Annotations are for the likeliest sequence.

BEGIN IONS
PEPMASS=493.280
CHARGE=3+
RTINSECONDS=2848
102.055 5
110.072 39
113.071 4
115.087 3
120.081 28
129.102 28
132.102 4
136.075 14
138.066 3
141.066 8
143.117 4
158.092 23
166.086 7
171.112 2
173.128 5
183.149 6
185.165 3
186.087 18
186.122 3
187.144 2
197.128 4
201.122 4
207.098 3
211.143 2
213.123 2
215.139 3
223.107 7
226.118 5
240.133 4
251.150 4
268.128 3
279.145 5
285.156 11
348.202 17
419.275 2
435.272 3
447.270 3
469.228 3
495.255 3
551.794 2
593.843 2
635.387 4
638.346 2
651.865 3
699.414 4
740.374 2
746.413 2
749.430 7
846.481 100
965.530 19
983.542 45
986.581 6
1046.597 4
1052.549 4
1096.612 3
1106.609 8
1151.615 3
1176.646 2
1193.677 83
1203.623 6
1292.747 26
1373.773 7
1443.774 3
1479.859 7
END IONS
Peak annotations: 166.09: y1 | 435.27: y3 | 635.39: y5 | 749.43: y6 | 846.48: y7 | 983.54: y8 | 1193.68: y10 | 1292.75: y11 | 186.09: b2 | 285.16: b3 | 965.53: y8-H2O | 1176.65: y10-NH3 | 268.13: b3-NH3 | 158.09: a2 | 143.12: AV-CO internal | 171.11: AV internal | 173.13: TV-CO internal | 183.15: PL-CO internal | 197.13: VP internal | 201.12: TV internal | 211.14: PL internal | 251.15: LH internal | 348.20: PLH internal | 447.27: VPLH internal | 110.07: imm(H) | 120.08: imm(F)
Best hit: NAVPLHPNTVLRF - 0.99
Modified residues: none; Chemical formula: C68H108N20O17; Monoisotopic mass: 1476.8201 Da; Backbone bonds with an ion: 8 of 12; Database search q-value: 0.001; Precursor neutral mass: 1476.818 Da; Order not shown by the fragments: N1-A2, P4-L5, T9-V10, L11-R12

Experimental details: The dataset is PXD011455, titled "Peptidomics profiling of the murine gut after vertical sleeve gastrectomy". The material is from Mus musculus. Tissue homogenised in 6M guanidine HCl, proteins precipitated with 80% acetonitrile, HLB micro-elution SPE, reduction and alkylation; nano and normal flow LC-MS/MS on Ultimate 3000 with Q Exactive Plus, data-dependent acquisition, intact peptide search. Conditions of this sample: extract: 80% acetonitrile supernatant, HLB solid phase extraction, reduced and alkylated peptides. The analysis was done without digesting the sample with a protease.